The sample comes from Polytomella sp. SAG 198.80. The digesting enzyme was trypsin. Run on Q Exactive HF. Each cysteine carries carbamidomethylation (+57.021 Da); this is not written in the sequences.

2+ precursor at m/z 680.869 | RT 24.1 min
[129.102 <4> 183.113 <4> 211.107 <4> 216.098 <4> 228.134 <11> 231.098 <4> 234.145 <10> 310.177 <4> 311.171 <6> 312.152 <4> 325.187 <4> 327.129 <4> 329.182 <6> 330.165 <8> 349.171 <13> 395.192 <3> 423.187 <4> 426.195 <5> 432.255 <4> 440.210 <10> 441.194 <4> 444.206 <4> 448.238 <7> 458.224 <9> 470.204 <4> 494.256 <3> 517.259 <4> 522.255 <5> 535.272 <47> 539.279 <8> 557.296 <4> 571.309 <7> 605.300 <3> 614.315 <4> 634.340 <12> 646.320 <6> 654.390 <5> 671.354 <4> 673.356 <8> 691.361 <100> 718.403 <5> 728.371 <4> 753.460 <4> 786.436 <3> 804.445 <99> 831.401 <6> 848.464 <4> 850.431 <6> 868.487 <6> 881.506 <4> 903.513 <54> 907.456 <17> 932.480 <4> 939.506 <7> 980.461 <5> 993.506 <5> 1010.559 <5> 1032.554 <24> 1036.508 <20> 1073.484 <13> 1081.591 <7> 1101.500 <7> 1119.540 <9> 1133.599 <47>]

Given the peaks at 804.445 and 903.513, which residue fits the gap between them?
Observed difference: 99.068. Matching residue: valine (V). Residue mass: 99.068.

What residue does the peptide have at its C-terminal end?
K (lysine).

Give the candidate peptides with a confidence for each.
1. LNTEVIGVSVDSK | firm, 99%

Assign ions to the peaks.
234.145 [y2] | 349.171 [y3] | 448.238 [y4] | 535.272 [y5] | 634.340 [y6] | 691.361 [y7] | 804.445 [y8] | 903.513 [y9] | 1032.554 [y10] | 1133.599 [y11] | 228.134 [b2] | 329.182 [b3] | 458.224 [b4] | 557.296 [b5] | 129.102 [y1-18] | 517.259 [y5-18] | 673.356 [y7-18] | 786.436 [y8-18] | 211.107 [b2-17] | 311.171 [b3-18] | 312.152 [b3-17] | 440.210 [b4-18] | 441.194 [b4-17] | 539.279 [b5-18] | 216.098 [internal NT] | 231.098 [internal TE] | 330.165 [internal TEV] | 444.206 [internal NTEV]

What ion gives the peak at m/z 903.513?
The annotation at m/z 903.513 is y9, which stands for the last 9 residues (VIGVSVDSK), charge 1+.

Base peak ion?
m/z 691.361 corresponds to y7, i.e. the last 7 residues (GVSVDSK), charge 1+.